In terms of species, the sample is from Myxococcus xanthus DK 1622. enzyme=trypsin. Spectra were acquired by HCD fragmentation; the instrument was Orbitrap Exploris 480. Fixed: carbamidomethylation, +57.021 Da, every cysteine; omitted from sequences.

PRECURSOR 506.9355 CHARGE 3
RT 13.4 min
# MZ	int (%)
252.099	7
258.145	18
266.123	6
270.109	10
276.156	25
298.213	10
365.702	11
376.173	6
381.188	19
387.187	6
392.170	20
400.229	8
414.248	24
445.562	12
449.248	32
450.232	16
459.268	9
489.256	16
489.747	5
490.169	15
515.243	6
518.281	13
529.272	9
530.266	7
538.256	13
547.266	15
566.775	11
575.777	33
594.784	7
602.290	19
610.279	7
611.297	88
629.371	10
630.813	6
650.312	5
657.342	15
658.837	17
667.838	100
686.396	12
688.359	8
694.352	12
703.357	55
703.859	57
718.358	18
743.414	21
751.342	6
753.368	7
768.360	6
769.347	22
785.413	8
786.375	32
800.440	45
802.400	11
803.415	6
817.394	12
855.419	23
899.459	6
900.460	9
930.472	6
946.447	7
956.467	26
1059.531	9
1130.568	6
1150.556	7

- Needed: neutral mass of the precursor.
  1517.785 Da [(m/z − 1.00728) × 3].

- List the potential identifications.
  - LALAGHTHAELEEK, 0.99

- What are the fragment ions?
  y2-H2O 258.145, internal AGH 266.123, y2 276.156, b3 298.213, internal HTH 376.173, y3-H2O 387.187, y12³⁺ 445.562, y4 518.281, y9-H2O²⁺ 538.256, y9²⁺ 547.266, y10-H2O²⁺ 566.775, y10²⁺ 575.777, y11-H2O²⁺ 602.290, y11²⁺ 611.297, y12-H2O²⁺ 658.837, y12²⁺ 667.838, y13-H2O²⁺ 694.352, y13²⁺ 703.357, y13²⁺ iso1 703.859, y6 718.358, y7 855.419, y8 956.467, y10 1150.556